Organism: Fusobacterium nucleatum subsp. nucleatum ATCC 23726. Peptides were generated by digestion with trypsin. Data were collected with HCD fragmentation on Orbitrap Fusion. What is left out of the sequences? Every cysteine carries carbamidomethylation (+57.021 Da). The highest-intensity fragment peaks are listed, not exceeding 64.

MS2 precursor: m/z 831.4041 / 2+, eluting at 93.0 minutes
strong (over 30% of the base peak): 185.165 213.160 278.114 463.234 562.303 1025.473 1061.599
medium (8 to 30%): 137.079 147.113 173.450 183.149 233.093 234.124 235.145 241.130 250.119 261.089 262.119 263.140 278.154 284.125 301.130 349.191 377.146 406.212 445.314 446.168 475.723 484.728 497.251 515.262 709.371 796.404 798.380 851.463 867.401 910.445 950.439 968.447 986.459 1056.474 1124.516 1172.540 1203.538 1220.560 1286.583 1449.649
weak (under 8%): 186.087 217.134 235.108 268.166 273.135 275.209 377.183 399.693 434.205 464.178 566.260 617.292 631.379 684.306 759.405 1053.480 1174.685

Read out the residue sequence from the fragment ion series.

The 2+ precursor at m/z 831.4041 corresponds to a neutral mass of 1660.794 Da.

y-ion series, C-terminus onward, starting at 19.018 (water plus a proton):
y1 147.113: +128.095 = K
y2 278.154: +131.041 = M
y3 349.191: +71.037 = A
y4 406.212: +57.021 = G
y5 463.234: +57.022 = G
y6 562.303: +99.069 = V
y7 709.371: +147.068 = F
y8 796.404: +87.033 = S
y9 910.445: +114.041 = N
y10 1025.473: +115.028 = D
y11 1172.540: +147.067 = F
y12 1286.583: +114.043 = N
y13 1449.649: +163.066 = Y
From the last y ion to the whole peptide (MH+): 212.15 = tentatively L/I + V, order unknown

These steps get as far as [gap 212.15]YNFDNSFVGGAMK, leaving the gaps open.

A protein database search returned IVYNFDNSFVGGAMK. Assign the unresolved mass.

IV accounts for the 212.15 gap (calc. 212.152).
The peptide's calculated mass is 1660.792 Da.

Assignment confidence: confident
What each peak is:
147.113,y1
185.165,a2
186.087,int(GGA)
213.160,b2
234.124,int(NF-CO)
235.108,int(SF)
235.145,int(VY-CO)
250.119,int(YN-CO)
262.119,int(NF)
263.140,int(VY)
278.114,int(YN)
278.154,y2
349.191,y3
377.146,int(NFD)
377.183,int(VYN)
406.212,y4
463.234,y5
464.178,int(FDNS)
562.303,y6
709.371,y7
796.404,y8
910.445,y9
1025.473,y10
1172.540,y11
1286.583,y12
1449.649,y13
Another precursor seems to contribute: HYTLPADSTYAVLPIGYADGLKK/3 at m/z 831.77, with y2 275.209, b2 301.130, y4 445.314, b4 515.262, y6 631.379, b7 798.380, y8 851.463, b9 986.459, y10 1061.599, y11 1174.685, b11 1220.560